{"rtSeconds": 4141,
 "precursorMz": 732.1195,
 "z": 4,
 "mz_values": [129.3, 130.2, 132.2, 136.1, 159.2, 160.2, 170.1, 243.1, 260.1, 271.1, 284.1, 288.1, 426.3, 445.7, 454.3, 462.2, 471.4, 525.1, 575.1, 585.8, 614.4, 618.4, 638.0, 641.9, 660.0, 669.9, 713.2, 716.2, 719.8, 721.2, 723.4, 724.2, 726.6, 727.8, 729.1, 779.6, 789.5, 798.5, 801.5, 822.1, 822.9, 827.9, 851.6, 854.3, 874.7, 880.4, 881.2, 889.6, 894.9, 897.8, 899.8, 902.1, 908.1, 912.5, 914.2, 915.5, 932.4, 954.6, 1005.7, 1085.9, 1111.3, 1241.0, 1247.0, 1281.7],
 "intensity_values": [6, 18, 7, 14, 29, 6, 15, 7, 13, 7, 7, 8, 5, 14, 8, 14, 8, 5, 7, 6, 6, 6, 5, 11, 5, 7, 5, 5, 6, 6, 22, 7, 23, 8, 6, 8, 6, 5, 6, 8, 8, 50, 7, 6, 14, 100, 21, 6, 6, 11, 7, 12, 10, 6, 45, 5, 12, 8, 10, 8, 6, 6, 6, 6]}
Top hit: WTSAPRPQLTDDLYNYDYRVPNLK
Confidence: very strong, 99%
PTMs: none | Chemical formula: C133H197N35O40 | Monoisotopic mass: 2924.4457 Da | Precursor mass error: +1.1 ppm | Explained intensity: 51% | Bond coverage: 9 of 23 | From protein: Amidinotransferase (gatm, A0A1S1P0T0) | Protein's organism: Methylorubrum extorquens | Observed mass: 2924.449 Da | Order not shown by the fragments: S3-A4, P5-D12, N15-D17, R19-V20, P21-K24
Assignments: immonium Y = 136.1 | immonium W = 159.2 | y2-NH3 = 243.1 | y2 or a2 = 260.1 | b2 = 288.1 | y7++ = 445.7 | y4-NH3 = 454.3 | y4 = 471.4 | y11++ = 723.4 | y6 = 726.6 | y12++ = 779.6 | b14++ = 822.9 | y20+++ or y13-H2O++ = 827.9 | b15++ or y22+++ = 880.4 | y7 = 889.6 | y23+++ = 914.2 | y20++ = 1241.0 | y10 = 1281.7

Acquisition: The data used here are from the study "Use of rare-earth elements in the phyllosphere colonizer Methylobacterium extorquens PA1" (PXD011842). Taxonomy: Methylorubrum extorquens PA1. The sample: strain: PA1; material: bacterial cells. Proteolysis: trypsin. Mass spectrometer Orbitrap Fusion, fragmentation HCD. Expect fragment mass errors of up to 0.5 m/z.